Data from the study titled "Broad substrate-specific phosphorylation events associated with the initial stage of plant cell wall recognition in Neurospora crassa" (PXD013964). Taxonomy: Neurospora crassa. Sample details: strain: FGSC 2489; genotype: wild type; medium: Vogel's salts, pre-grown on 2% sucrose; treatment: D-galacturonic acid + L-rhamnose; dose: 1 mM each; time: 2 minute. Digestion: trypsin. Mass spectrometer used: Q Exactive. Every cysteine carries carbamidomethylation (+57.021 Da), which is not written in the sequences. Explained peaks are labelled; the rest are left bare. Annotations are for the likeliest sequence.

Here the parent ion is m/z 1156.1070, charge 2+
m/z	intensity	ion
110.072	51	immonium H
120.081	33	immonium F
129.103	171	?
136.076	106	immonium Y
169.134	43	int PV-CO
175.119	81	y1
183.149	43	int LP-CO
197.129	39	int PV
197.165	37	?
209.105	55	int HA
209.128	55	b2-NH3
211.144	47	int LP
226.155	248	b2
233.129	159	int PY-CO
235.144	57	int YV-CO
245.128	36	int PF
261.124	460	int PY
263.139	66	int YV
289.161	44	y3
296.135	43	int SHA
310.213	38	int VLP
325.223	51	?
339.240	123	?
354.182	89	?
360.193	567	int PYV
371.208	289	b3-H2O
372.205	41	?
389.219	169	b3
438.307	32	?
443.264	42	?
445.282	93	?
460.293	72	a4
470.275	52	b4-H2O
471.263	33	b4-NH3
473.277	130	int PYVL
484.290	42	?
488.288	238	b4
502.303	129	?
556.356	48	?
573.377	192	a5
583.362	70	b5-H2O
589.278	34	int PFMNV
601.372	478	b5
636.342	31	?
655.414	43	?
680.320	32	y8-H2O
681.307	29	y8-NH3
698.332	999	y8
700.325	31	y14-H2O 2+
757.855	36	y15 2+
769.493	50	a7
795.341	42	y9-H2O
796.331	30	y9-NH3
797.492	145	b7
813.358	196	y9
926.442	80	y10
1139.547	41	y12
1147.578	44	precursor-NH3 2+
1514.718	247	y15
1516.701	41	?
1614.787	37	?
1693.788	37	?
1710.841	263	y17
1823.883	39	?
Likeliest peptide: KPYVLPVPFMNVLN[+0.9840]GGSHAGGR
Match confidence: 0.99
Alternative assignments: none
PTMs: deamidation on N14
Explained intensity: 85%
Cleavages seen: 11 of 21
From protein: Enolase (emp-7, Q7RV85)
Protein's organism: Neurospora crassa
Order not shown by the fragments: K1-P2, P6-V7, P8-M10, N11-V12, G15-A19